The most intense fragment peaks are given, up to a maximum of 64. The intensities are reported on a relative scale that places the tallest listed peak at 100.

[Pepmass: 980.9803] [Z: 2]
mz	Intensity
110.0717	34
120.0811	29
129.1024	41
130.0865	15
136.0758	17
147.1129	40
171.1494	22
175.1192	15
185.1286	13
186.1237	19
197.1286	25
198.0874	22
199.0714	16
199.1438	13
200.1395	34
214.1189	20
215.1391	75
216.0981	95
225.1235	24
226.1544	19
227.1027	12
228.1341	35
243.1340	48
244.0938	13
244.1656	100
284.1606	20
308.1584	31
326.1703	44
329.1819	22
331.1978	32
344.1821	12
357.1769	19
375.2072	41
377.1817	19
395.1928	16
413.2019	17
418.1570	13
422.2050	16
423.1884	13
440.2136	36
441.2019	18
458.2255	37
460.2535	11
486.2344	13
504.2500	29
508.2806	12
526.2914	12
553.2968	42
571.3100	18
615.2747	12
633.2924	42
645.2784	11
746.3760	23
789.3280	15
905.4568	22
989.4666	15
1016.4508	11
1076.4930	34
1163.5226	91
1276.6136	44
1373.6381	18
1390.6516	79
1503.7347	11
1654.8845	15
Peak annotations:
147.1129: y1 +K
244.1656: y2 +P
375.2072: y3 +M
504.2500: y4 +E
633.2924: y5 +E
746.3760: y6 +I
989.4666: y8 +NE
1076.4930: y9 +S
1163.5226: y10 +S
1276.6136: y11 +L
1390.6516: y12 +N
1503.7347: y13 +I
243.1340: b2 +EL
344.1821: b3 +T
458.2255: b4 +N
571.3100: b5 +I
129.1024: y1-H2O
130.0865: y1-NH3
226.1544: y2-H2O
486.2344: y4-H2O
1373.6381: y12-NH3
225.1235: b2-H2O
326.1703: b3-H2O
440.2136: b4-H2O
441.2019: b4-NH3
553.2968: b5-H2O
215.1391: a2
198.0874: TN-H2O internal
200.1395: NI-CO internal
216.0981: TN internal
228.1341: NI internal
244.0938: NE internal
329.1819: LTN internal
357.1769: NEI internal
418.1570: SSNE internal
Top hit: ELTNINLSSNEIEEMPK
Confidence: very high
Other candidates: none found
Error: +0.1 ppm; Intensity explained: 71%; Bonds covered: 14 of 16; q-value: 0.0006

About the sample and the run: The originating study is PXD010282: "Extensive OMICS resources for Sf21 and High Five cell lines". The study's record names Spodoptera frugiperda and Trichoplusia ni. Sample details: strain: Sf21; material: cells; extract: tryptic peptides, high pH reversed-phase prefractionated; method: MaxQuant Andromeda peak list, HCD FTMS. Proteolytic enzyme: trypsin. Fragments with a clear isotope pattern were recalculated as singly charged ions.